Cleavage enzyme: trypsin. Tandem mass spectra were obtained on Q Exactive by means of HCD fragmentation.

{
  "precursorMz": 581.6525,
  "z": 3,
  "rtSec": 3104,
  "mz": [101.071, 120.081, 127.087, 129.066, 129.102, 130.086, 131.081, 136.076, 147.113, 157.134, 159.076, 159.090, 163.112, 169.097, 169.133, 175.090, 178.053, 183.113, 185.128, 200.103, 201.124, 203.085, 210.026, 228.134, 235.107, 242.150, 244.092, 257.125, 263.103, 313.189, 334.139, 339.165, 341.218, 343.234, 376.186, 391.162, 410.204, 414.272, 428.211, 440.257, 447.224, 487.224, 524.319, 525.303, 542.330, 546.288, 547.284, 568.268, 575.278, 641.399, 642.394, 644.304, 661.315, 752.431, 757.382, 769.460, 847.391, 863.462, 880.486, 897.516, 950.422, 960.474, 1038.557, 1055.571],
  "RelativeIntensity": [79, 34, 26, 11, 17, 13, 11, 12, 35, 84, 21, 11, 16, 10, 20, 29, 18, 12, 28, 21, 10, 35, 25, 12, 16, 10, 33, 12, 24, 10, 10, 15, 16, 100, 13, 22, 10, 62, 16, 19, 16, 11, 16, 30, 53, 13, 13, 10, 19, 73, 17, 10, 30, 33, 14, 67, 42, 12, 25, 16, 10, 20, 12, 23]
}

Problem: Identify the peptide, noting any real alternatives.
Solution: ALQDFLSAQQVQAPVK (prob. 0.99)

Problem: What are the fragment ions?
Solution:
ion	m/z
y1	147.113
y3	343.234
y4	414.272
y5	542.330
y6	641.399
y7	769.460
y8	897.516
b2	185.128
b3	313.189
b4	428.211
b5	575.278
y1-H2O	129.102
y1-NH3	130.086
y5-NH3	525.303
y7-NH3	752.431
y8-NH3	880.486
y10-NH3	1038.557
b4-H2O	410.204
b7-H2O	757.382
a2	157.134
a5	547.284
int. SA-CO	131.081
int. SA	159.076
int. AP	169.097
int. LS-H2O	183.113
int. AQ	200.103
int. LS	201.124
int. QV	228.134
int. DF-CO	235.107
int. LQ	242.150
int. QD	244.092
int. QQ	257.125
int. DF	263.103
int. DFL	376.186
int. QDF	391.162
imm Q	101.071
imm F	120.081

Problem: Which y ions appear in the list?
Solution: y1, y3, y4, y5, y6, y7 and y8.